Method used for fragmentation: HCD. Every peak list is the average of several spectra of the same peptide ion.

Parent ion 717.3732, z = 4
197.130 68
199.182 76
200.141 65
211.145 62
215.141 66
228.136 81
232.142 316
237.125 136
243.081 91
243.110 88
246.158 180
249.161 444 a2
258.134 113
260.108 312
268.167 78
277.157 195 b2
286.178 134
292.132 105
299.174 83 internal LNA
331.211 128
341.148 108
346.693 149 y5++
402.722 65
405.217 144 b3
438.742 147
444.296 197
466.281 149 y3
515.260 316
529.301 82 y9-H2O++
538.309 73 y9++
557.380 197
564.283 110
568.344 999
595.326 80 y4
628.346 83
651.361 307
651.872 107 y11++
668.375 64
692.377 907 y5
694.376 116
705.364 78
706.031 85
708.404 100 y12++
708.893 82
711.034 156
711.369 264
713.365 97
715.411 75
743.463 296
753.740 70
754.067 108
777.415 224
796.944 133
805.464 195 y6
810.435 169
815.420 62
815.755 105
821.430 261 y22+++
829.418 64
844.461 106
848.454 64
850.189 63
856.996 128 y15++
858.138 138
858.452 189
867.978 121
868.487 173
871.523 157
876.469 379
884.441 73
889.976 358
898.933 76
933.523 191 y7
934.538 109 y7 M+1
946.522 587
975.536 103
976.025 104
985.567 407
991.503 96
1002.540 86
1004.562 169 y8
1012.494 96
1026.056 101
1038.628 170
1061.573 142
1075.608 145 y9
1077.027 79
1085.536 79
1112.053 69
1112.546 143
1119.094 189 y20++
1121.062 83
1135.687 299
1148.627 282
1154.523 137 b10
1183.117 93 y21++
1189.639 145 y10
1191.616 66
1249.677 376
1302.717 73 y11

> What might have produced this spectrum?
1) LYQPQDATTNPSLILNAAQIPEYRK and a sodium ion in place of a proton (+21.982 Da), position not fixed by the fragments [almost certain]

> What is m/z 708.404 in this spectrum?
At m/z 708.404 the ion is y12++, which denotes the last 12 residues (ILNAAQIPEYRK), charge 2+.

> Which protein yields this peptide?
Transaldolase B (talB, P0A870), residues 26 to 50.

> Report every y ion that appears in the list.
y3, y4, y5, y6, y7, y8, y9, y10, y11, y12, y15, y20, y21 and y22.

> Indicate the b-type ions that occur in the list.
b2, b3 and b10.